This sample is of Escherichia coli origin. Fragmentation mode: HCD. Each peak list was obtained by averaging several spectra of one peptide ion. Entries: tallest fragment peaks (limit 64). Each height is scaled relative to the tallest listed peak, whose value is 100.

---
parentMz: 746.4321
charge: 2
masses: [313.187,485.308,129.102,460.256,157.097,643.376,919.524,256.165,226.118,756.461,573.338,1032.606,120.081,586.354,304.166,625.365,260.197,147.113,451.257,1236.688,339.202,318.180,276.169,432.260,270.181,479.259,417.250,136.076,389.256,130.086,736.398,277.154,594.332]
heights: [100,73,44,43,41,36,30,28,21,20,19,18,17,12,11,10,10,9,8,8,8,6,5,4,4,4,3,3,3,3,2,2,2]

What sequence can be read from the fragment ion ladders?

The precursor's neutral mass is 1490.850 Da, given m/z 746.4321 and charge 2+.

y series read C-terminus first; origin at water plus a proton (19.018):
y1 147.113: +128.095 = K
y2 260.197: +113.084 = L/I
y4 485.308: +225.111 = a mass that would fit P + Q
y5 586.354: +101.046 = T
y6 643.376: +57.022 = G
y7 756.461: +113.085 = L/I
y8 919.524: +163.063 = Y
y9 1032.606: +113.082 = L/I
y11 1236.688: +204.082 = a mass that would fit F + G
From the end of the y ladder to the whole peptide (MH+): 255.17 = a mass that would fit R + V

For the b series, read from the N-terminus and start from a proton (1.007):
b 157.097: +156.090 = a mass that would fit R, or G + V
b 256.165: +99.068 = V
b 313.187: +57.022 = G
b 460.256: +147.069 = F
b 573.338: +113.082 = L/I
b 736.398: +163.060 = Y

Together the steps give [156.090]VGFLYLGT[225.111]LK, with each open stretch written as its mass. Any L could be I.

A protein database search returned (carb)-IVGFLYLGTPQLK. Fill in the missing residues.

- (carb)-I: calculated 156.090, observed 156.090
- PQ: calculated 225.111, observed 225.111
Calculated mass 1490.850 Da; observed 1490.850 Da.

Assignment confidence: very high
Assignments:
120.081 Imm-F
129.102 a1
130.086 y1-NH3
136.076 Imm-Y
147.113 y1
157.097 b1
226.118 internal-PQ
256.165 b2
260.197 y2
277.154 internal-LY
304.166 internal-VGF
313.187 b3
318.180 internal-GFL
339.202 internal-PQL
417.250 internal-VGFL
432.260 a4
451.257 y8-H2O 2+
460.256 b4
485.308 y4
573.338 b5
586.354 y5
625.365 y6-H2O
643.376 y6
736.398 b6
756.461 y7
919.524 y8
1032.606 y9
1236.688 y11